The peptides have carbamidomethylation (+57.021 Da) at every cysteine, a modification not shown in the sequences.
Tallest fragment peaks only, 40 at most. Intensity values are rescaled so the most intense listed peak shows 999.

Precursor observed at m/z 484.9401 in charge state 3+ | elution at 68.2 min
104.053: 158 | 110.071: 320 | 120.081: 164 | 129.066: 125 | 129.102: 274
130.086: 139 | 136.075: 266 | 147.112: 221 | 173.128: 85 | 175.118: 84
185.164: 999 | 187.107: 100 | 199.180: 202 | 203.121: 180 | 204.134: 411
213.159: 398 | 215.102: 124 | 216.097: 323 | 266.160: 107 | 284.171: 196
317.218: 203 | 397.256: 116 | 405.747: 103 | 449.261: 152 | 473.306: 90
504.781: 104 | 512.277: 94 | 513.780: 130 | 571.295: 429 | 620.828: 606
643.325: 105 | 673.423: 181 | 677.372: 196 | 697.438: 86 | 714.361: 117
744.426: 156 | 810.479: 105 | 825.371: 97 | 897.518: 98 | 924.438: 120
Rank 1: VLVDESHSLGVLGK
Confidence: 99%
Precursor error: +0.1 ppm; Matched intensity: 67%; Bond coverage: 11 of 13; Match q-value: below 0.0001; Protein match: serine C-palmitoyltransferase (AXG93_3337s1020, A0A176W3M5); Residues: 269-282; Species: Marchantia polymorpha; Measured neutral mass: 1451.798 Da; Order taken from the database: S8-L9, G10-V11
Identified fragments: 185.164: a2, 620.828: y12²⁺, 571.295: y11²⁺, 204.134: y2, 213.159: b2, 110.071: imm(H), 129.102: y1-H2O, 147.112: y1, 317.218: y3, 677.372: y13²⁺, 673.423: y7, 449.261: y9²⁺, 130.086: y1-NH3, 513.780: y10²⁺, 215.102: int VD, 643.325: b6, 810.479: y8, 504.781: y10-H2O²⁺, 405.747: y8²⁺, 187.107: y2-NH3, 897.518: y9, 473.306: y5

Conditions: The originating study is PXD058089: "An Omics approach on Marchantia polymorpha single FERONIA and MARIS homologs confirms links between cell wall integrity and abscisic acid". In terms of species, the sample is from Marchantia polymorpha. Digestion: trypsin. Acquired on Q Exactive Plus with HCD.